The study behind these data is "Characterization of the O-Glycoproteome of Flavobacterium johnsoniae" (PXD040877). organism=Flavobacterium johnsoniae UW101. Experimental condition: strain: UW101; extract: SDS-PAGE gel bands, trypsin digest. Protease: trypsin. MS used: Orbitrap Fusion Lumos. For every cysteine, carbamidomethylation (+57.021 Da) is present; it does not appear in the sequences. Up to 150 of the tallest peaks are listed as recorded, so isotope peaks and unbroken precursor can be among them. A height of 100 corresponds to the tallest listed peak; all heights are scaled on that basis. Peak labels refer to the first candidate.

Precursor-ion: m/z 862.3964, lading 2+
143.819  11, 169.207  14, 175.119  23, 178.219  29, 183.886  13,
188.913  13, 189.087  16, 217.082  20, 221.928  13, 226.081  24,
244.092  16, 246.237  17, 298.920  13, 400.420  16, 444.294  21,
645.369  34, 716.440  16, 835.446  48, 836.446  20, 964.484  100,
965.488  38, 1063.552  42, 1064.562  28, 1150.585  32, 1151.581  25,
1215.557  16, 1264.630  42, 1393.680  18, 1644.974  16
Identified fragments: 175.119 y1; 444.294 y4; 645.369 y6; 835.446 y7; 964.484 y8; 1063.552 y9; 1150.585 y10; 1264.630 y11; 1393.680 y12; 217.082 b2; 189.087 a2; 226.081 internal EN-H2O; 244.092 internal EN; 836.446 y7 M+1; 965.488 y8 M+1; 1064.562 y9 M+1; 1151.581 y10 M+1
Possible identities:
* SENENSVEW(+3.99)SNGIVR | 90%
Modified residues: oxidation to kynurenine on W9
Molecular formula: C70H110N22O29
Calculated monoisotopic mass: 1722.7809 Da
Precursor mass error: -1.5 ppm
Matched intensity: 75%
Cleavages seen: 10 of 14
Protein: VWFA domain-containing protein (Fjoh_2058, A5FI82)
Taxon: Flavobacterium johnsoniae
Order not fixed by the main ion series: S1-E2, S10-N11, G12-V14